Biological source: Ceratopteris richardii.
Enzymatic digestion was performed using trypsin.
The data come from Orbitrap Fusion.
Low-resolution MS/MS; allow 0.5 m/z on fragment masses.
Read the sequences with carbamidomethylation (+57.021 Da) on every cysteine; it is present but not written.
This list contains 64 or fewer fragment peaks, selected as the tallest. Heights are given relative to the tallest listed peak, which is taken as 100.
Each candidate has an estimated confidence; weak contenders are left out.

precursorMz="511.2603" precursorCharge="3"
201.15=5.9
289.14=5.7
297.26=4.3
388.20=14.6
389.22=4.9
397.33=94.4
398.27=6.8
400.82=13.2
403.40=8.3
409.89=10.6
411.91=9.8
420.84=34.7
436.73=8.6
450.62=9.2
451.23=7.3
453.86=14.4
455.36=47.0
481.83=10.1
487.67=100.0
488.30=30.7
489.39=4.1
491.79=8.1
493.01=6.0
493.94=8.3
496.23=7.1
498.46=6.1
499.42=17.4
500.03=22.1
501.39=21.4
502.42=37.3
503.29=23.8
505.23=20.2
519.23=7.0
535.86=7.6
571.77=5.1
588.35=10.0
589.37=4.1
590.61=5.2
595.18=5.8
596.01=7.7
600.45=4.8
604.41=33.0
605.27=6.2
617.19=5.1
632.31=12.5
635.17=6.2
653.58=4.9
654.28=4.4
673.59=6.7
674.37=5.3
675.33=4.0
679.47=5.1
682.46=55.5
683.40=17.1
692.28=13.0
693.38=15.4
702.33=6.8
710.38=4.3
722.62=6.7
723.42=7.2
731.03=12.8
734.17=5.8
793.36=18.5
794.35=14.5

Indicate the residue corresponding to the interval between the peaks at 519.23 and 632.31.
The match is leucine or isoleucine (L/I): gap 113.08, residue mass 113.08.

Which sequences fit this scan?
APGVHTEAHIEGWK
Estimated probability: 0.99

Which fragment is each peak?
519.23 y4
632.31 y5
420.84 y7^2
535.86 y9^2
604.41 y10^2
403.40 y10^3
682.46 y12^2
455.36 y12^3
731.03 y13^2
487.67 y13^3
692.28 b7
450.62 b9^2
571.77 b11^2
600.45 b12^2
400.82 b12^3
693.38 b13^2
411.91 y7-H2O^2

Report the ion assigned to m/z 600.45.
m/z 600.45 corresponds to b12^2, i.e. the first 12 residues (APGVHTEAHIEG), charge 2+.

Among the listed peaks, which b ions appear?
b7, b9, b11, b12 and b13.

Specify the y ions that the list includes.
y4, y5, y7, y9, y10, y12 and y13.

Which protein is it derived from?
NADH:flavin oxidoreductase/NADH oxidase N-terminal domain-containing protein (KP509_34G043100, A0A8T2QKV0), residues 73 to 86.